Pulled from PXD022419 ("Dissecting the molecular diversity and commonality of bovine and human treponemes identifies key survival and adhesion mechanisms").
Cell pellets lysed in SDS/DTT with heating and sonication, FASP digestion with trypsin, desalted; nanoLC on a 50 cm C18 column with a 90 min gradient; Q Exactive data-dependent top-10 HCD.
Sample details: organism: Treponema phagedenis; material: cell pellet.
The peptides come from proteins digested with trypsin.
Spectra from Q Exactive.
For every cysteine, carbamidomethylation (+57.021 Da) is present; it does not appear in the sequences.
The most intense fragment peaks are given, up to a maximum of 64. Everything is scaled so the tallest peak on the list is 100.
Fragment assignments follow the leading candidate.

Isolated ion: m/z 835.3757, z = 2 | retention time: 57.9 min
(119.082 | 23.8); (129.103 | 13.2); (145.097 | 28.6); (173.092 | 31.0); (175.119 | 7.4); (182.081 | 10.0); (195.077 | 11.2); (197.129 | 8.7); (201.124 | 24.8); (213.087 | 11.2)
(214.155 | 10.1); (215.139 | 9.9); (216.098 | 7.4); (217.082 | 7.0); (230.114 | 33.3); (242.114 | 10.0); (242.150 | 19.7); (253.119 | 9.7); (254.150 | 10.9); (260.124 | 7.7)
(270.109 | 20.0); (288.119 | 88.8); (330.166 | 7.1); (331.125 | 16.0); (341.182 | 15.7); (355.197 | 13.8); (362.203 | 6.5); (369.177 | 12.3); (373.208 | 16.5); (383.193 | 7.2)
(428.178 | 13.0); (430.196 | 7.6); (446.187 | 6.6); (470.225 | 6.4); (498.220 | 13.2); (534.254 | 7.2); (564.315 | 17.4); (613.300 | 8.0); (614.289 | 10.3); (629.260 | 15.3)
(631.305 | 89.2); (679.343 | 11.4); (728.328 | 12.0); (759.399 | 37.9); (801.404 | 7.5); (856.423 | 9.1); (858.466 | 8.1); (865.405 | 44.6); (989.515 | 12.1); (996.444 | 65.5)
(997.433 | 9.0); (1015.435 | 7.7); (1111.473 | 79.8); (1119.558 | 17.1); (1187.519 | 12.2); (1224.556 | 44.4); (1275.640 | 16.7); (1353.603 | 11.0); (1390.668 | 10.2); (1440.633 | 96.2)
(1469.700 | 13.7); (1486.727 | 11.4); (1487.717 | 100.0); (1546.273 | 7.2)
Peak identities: y(12) at 1440.633 | y(9) at 1111.473 | y(8) at 996.444 | y(7) at 865.405 | y(10) at 1224.556 | b(2) at 230.114 | y(4) at 564.315 | b(4)-H2O at 428.178 | y(5) at 679.343 | b(2)-NH3 at 213.087 | y(11) at 1353.603 | y(1) at 175.119 | int SEI at 330.166 | b(4) at 446.187
What it could be:
1. TQSEIDMGEDELFR: 0.99
Calculated mass: 1668.7301 Da; Explained intensity: 34%; Bond coverage: 9 of 13; Neutral mass: 1668.737 Da; Order taken from the database: T1-Q2, G8-E9, E11-F13